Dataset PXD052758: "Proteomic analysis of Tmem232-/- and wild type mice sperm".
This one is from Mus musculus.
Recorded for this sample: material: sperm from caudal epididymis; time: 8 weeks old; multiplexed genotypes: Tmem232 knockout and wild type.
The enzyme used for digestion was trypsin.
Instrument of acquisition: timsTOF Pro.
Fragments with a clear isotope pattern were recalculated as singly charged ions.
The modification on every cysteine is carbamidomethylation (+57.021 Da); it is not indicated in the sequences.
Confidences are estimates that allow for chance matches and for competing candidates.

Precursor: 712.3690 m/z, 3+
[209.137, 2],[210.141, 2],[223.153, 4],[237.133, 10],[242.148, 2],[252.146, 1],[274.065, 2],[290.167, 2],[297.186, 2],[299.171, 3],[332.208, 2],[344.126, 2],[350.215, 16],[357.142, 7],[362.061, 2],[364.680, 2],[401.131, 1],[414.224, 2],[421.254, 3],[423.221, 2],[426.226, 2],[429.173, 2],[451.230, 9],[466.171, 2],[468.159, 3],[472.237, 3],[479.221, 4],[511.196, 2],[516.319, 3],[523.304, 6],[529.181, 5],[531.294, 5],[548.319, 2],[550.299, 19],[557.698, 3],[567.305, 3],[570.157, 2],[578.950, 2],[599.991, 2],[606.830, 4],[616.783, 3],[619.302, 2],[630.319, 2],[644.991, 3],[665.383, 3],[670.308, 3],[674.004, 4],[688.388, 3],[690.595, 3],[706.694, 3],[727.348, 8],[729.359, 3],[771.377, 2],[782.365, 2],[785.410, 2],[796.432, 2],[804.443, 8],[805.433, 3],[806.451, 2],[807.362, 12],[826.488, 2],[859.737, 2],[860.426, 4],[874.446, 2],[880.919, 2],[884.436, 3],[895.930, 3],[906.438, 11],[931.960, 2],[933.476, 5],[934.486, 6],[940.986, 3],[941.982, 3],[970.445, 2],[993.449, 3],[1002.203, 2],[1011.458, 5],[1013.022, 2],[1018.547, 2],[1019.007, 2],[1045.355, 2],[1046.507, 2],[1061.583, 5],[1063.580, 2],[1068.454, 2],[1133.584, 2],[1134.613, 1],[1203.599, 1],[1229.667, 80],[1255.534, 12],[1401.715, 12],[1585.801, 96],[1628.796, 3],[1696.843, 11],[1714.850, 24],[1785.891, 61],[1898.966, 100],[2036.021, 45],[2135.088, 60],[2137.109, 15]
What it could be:
1. VHLAEPSGDPAKECKEIVR (99%)
Mods: only the fixed ones | Precursor mass error: +0.5 ppm | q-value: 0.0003 | Taxon: Mus musculus | Neutral mass: 2134.085 Da | Residues the ladder does not order: P6-S7, G8-D9, P10-A11, C14-K15, E16-R19
Peaks accounted for:
209.137  a2
237.133  b2
332.208  b3-H2O
350.215  b3
357.142  internal PSGD
421.254  b4
451.230  internal HLAE
516.319  y4
531.294  y8++
550.299  b5
606.830  y10-NH3++
706.694  precursor-NH3+++
804.443  y6
884.436  y16-H2O++
906.438  b9
933.476  y7
940.986  y17-H2O++
1061.583  y8
1229.667  y10
1401.715  y12
1585.801  y14
1696.843  y15-H2O
1714.850  y15
1785.891  y16
1898.966  y17
2036.021  y18
2135.088  precursor